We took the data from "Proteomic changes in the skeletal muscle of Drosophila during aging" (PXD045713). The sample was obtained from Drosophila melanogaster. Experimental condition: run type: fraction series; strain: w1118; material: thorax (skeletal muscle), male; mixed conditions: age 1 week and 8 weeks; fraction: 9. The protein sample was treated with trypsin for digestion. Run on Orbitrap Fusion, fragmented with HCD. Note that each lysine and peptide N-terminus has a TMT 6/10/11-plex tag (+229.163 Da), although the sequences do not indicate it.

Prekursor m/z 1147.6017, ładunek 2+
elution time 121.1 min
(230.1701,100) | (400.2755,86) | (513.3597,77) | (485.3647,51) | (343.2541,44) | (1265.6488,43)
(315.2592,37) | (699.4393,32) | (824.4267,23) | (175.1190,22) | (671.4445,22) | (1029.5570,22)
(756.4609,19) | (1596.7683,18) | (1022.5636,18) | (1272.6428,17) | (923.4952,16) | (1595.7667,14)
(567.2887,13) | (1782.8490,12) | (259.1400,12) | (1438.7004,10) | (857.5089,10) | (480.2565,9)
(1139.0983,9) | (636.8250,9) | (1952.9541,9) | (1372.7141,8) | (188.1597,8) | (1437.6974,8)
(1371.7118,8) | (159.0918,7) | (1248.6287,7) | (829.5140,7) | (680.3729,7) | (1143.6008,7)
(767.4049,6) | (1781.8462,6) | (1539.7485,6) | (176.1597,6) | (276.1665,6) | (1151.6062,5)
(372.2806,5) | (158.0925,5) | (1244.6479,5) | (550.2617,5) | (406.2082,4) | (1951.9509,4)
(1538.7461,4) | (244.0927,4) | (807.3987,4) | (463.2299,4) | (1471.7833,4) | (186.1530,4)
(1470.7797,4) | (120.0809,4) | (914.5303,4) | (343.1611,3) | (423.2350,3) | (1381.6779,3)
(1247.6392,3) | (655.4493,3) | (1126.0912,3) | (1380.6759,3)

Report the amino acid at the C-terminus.
Arginine, R.

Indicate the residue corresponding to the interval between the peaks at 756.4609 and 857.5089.
A gap of 101.0480 fits threonine (T), residue mass 101.0477.

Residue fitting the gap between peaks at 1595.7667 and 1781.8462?
Gap: 186.0795 | Match: tryptophan (W) | Residue mass: 186.0793

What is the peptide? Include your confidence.
LGLWGTGDNEVVGSLSGFTR (99%)

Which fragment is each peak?
120.0809 [F immonium] | 158.0925 [y(1)-17] | 159.0918 [W immonium] | 175.1190 [y(1)] | 230.1701 [cleaved tag] | 244.0927 [int NE] | 259.1400 [y(2)-17] | 276.1665 [y(2)] | 315.2592 [a(1)] | 343.1611 [int NEV] | 343.2541 [b(1)] | 372.2806 [a(2)] | 400.2755 [b(2)] | 406.2082 [y(3)-17] | 423.2350 [y(3)] | 463.2299 [y(4)-17] | 480.2565 [y(4)] | 485.3647 [a(3)] | 513.3597 [b(3)] | 550.2617 [y(5)-17] | 567.2887 [y(5)] | 671.4445 [a(4)] | 680.3729 [y(6)] | 699.4393 [b(4)] | 756.4609 [b(5)] | 767.4049 [y(7)] | 807.3987 [y(8)-17] | 824.4267 [y(8)] | 829.5140 [a(6)] | 857.5089 [b(6)] | 914.5303 [b(7)] | 923.4952 [y(9)] | 1022.5636 [y(10)] | 1029.5570 [b(8)] | 1139.0983 [parent-17^2+] | 1143.6008 [b(9)] | 1151.6062 [y(11)] | 1244.6479 [a(10)] | 1247.6392 [y(12)-18] | 1248.6287 [y(12)-17] | 1265.6488 [y(12)] | 1272.6428 [b(10)] | 1371.7118 [b(11)] | 1372.7141 [b(11) isotope] | 1380.6759 [y(13)] | 1381.6779 [y(13) isotope] | 1437.6974 [y(14)] | 1438.7004 [y(14) isotope] | 1470.7797 [b(12)] | 1471.7833 [b(12) isotope] | 1538.7461 [y(15)] | 1539.7485 [y(15) isotope] | 1595.7667 [y(16)] | 1596.7683 [y(16) isotope] | 1781.8462 [y(17)] | 1782.8490 [y(17) isotope] | 1951.9509 [y(19)] | 1952.9541 [y(19) isotope]

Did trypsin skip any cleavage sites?
There are none.

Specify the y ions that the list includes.
y1, y2, y3, y4, y5, y6, y7, y8, y9, y10, y11, y12, y13, y14, y15, y16, y17 and y19.